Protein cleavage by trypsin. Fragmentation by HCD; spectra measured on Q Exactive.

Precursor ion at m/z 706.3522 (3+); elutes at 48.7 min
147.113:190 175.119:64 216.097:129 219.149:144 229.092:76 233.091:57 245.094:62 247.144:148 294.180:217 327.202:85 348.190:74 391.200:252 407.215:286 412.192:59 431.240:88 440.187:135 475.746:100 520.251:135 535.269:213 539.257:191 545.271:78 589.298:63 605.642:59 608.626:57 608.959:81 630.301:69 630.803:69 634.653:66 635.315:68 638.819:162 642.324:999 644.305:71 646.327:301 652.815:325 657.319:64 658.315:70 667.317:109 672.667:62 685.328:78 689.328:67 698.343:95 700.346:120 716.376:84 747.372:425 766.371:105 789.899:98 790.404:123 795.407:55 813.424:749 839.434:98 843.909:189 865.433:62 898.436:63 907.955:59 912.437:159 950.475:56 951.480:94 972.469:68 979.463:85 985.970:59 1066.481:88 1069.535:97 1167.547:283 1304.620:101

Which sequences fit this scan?
1. TNSHVKEELEHPGVEHFK: 0.99

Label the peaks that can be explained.
ion	m/z
y1	147.11
b2	216.10
y2	294.18
y7++	407.22
a4	412.19
y3	431.24
b4	440.19
y8++	475.75
int PGVEH	520.25
b5	539.26
y15+++	605.64
y16+++	634.65
y5-NH3	642.32
b11-NH3++	644.31
b11++	652.82
int PGVEHF	667.32
y17+++	672.67
p-H2O+++	700.35
y6	716.38
y13++	789.90
y13++ isotope	790.40
y7-H2O	795.41
y7	813.42
y14++	839.43
b15++	843.91
y15++	907.96
b16++	912.44
y8	950.48
y16++	951.48
b17++	985.97
b11	1304.62